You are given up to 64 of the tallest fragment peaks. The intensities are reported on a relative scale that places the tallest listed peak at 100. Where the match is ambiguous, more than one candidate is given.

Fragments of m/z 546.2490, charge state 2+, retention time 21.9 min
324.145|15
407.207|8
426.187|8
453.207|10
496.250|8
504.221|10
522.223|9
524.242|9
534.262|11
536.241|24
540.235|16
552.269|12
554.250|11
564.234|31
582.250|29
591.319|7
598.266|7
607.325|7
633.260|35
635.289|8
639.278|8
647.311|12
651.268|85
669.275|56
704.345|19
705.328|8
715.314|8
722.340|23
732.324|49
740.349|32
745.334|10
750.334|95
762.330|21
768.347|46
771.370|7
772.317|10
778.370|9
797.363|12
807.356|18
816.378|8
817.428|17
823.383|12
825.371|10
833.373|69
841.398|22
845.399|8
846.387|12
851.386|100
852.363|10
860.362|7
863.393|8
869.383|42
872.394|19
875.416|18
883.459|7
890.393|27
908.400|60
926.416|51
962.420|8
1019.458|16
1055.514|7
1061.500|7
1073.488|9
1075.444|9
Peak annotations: 324.145 [y3 +TGF] | 647.311 [y6 +HSV] | 762.330 [y7 +D] | 875.416 [y8 +I] | 962.420 [y9 +S] | 582.250 [b5] | 669.275 [b6 +S] | 768.347 [b7 +V] | 869.383 [b8 +T] | 926.416 [b9 +G] | 564.234 [b5-H2O] | 651.268 [b6-H2O] | 750.334 [b7-H2O] | 851.386 [b8-H2O] | 426.187 [b8-H2O²⁺] | 908.400 [b9-H2O] | 554.250 [a5] | 740.349 [a7] | 841.398 [a8] | 453.207 [internal SIDH]
Peptide: ESIDHSVTGF (confident)
Mods: none
Mass error: -8.8 ppm
Neutral mass: 1090.483 Da

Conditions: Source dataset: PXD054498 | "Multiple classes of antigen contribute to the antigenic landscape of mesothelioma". Origin (species): Homo sapiens. Sample conditions: material: pleural effusion cells; clinical group: epithelioid malignant pleural mesothelioma; extract: HLA class I peptides (W6/32 immunoprecipitation). Prep note: protease digestion skipped. Instrument: Bruker Daltonics timsTOF series.